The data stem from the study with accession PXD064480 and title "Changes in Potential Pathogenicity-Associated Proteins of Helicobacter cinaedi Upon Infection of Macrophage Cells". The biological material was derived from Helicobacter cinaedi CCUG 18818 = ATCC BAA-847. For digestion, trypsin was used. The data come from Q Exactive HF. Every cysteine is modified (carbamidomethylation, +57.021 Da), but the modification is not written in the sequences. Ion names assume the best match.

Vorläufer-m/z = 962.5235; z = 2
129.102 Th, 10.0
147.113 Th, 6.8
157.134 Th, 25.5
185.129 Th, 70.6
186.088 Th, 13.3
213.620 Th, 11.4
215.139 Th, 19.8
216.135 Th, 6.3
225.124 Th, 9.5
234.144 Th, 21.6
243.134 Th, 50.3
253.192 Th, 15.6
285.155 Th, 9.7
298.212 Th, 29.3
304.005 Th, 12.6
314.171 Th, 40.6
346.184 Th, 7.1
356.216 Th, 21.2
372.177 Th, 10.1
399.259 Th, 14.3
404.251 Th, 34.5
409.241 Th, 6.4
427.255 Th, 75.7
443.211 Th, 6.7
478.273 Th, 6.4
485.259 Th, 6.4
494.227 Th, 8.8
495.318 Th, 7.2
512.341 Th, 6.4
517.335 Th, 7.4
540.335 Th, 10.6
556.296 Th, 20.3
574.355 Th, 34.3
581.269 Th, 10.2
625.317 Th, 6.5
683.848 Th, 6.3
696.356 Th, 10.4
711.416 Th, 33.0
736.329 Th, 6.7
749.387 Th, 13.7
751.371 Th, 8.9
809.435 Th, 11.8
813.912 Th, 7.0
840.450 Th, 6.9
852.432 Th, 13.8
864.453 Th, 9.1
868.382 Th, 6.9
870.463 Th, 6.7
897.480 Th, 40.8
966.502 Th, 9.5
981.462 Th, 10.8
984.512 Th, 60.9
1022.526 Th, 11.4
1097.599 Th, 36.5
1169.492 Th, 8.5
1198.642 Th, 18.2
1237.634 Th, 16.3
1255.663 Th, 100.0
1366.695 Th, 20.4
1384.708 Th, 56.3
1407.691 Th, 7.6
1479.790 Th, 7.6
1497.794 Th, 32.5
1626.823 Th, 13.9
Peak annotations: y1 +K at 147.113 | y2 +S at 234.144 | y4 +GL at 404.251 | y5 +I at 517.335 | y6 +G at 574.355 | y7 +H at 711.416 | y8 +E at 840.450 | y9 +G at 897.480 | y10 +S at 984.512 | y11 +L at 1097.599 | y12 +T at 1198.642 | y13 +G at 1255.663 | y14 +E at 1384.708 | y15 +L at 1497.794 | y16 +E at 1626.823 | y16++ at 813.912 | y17++ +I at 870.463 | b2 +IA at 185.129 | b3 +I at 298.212 | b4 +E at 427.255 | b5 +L at 540.335 | y1-H2O at 129.102 | y2-H2O at 216.135 | y10-H2O at 966.502 | y14-H2O at 1366.695 | y14-H2O++ at 683.848 | y15-H2O at 1479.790 | b4-H2O at 409.241 | b8-H2O at 809.435 | a2 at 157.134 | a4 at 399.259 | a5 at 512.341 | internal TL at 215.139 | internal IE-H2O at 225.124 | internal IE at 243.134 | internal AIE at 314.171 | internal IEL at 356.216 | internal ELE at 372.177 | internal IELE at 485.259
Peptide: IAIELEGTLSGEHGIGLSK [high]
Modified residues: none; Elemental formula: C84H142N22O29; Species: Helicobacter cinaedi; Precursor neutral mass: 1923.032 Da; Residues whose order the peaks leave open: I1-A2, G16-L17